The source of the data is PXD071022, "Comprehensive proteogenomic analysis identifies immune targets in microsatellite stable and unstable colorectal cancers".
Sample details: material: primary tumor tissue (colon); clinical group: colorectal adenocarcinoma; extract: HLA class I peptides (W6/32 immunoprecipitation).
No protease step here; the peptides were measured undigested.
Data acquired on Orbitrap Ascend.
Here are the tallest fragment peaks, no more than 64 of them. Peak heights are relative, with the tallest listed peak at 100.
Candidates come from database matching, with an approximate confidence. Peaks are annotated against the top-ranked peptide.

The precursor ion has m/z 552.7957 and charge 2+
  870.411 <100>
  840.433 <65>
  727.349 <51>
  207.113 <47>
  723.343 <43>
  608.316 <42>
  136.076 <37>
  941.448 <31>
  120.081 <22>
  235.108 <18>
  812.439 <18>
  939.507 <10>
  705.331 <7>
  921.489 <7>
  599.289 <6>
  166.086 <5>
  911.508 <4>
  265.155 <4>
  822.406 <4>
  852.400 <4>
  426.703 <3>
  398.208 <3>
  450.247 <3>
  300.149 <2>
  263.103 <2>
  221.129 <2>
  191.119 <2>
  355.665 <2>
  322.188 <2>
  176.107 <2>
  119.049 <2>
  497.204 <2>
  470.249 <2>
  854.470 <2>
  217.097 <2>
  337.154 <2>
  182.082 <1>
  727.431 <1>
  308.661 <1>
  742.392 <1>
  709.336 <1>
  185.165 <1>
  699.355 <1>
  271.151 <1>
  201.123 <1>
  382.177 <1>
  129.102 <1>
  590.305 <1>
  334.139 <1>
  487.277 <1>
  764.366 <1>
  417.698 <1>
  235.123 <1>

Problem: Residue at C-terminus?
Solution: That is phenylalanine (F).

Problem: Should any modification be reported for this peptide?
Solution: No, nothing to report.

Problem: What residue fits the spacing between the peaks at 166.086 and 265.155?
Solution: Here the gap is 99.069, a match for valine (V) with its residue mass of 99.068.

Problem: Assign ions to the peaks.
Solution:
m/z 166.086: y1
m/z 265.155: y2
m/z 271.151: b2
m/z 470.249: b4
m/z 599.289: b5
m/z 300.149: b5++
m/z 727.349: b6
m/z 840.433: b7
m/z 939.507: b8
m/z 709.336: b6-H2O
m/z 355.665: b6-NH3++
m/z 921.489: b8-H2O
m/z 699.355: a6
m/z 812.439: a7
m/z 911.508: a8
m/z 120.081: imm F

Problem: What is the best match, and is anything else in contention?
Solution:
1. NRQAEQLVF: firm, 99%

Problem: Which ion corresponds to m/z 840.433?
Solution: It is b7 at m/z 840.433: the first 7 residues (NRQAEQL), charge 1+.

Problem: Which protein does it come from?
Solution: U3 small nucleolar RNA-associated protein 14 homolog A (UTP14A, Q9BVJ6), residues 151 to 159.

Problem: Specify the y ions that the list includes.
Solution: y1 and y2.